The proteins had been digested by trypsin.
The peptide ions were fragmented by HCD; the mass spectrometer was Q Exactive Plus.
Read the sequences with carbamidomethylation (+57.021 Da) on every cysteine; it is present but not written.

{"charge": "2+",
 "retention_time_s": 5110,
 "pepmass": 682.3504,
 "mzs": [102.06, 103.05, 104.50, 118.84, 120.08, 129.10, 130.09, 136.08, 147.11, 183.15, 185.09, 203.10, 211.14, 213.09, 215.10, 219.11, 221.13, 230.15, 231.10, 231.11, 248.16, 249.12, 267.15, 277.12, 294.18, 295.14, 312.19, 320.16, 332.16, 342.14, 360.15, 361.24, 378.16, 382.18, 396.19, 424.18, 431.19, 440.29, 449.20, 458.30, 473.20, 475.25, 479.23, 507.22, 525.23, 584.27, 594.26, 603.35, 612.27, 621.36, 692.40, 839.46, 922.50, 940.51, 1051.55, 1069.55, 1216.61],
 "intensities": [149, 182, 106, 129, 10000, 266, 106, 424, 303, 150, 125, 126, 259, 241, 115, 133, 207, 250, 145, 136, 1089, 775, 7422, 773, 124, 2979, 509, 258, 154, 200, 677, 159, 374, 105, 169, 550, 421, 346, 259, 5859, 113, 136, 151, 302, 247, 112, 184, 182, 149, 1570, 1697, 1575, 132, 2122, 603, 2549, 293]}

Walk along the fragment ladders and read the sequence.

A neutral mass of 1362.686 Da follows from the precursor at m/z 682.3504 with charge 2+.

y series from the C-terminal end, starting value H2O + H+ (19.018):
y1 147.11: +128.09 = K
y2 248.16: +101.05 = T
y3 361.24: +113.08 = L/I
y4 458.30: +97.06 = P
y5 621.36: +163.06 = Y
y6 692.40: +71.04 = A
y7 839.46: +147.06 = F
y8 940.51: +101.05 = T
y9 1069.55: +129.04 = E
y10 1216.61: +147.06 = F
MH+ minus the last y ion: 147.08 = F

From the N-terminus, the b series, with one proton (1.007) as its origin:
b2 295.14: +294.13 = a mass that would fit F + F
b3 424.18: +129.04 = E
b4 525.23: +101.05 = T

Match: FFETFAYPLTK, calculated mass 1362.686 Da. Note that the steps do not separate L from I.

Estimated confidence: 0.99
Fragment annotation: 147.11 y1, 248.16 y2, 361.24 y3, 458.30 y4, 621.36 y5, 692.40 y6, 839.46 y7, 940.51 y8, 1069.55 y9, 1216.61 y10, 295.14 b2, 424.18 b3, 525.23 b4, 129.10 y1-H2O, 130.09 y1-NH3, 230.15 y2-H2O, 440.29 y4-H2O, 603.35 y5-H2O, 922.50 y8-H2O, 1051.55 y9-H2O, 507.22 b4-H2O, 267.15 a2, 396.19 a3, 183.15 int PL-CO, 203.10 int ET-CO, 211.14 int PL, 213.09 int ET-H2O, 219.11 int FA, 221.13 int TF-CO, 231.10 int ET, 231.11 int TF-H2O, 249.12 int TF, 277.12 int FE, 294.18 int PLT-H2O, 312.19 int PLT, 320.16 int TFA, 332.16 int AYP, 360.15 int FET-H2O, 378.16 int FET, 382.18 int FAY, 449.20 int ETFA, 475.25 int YPLT, 479.23 int FAYP, 102.06 immonium E, 120.08 immonium F, 136.08 immonium Y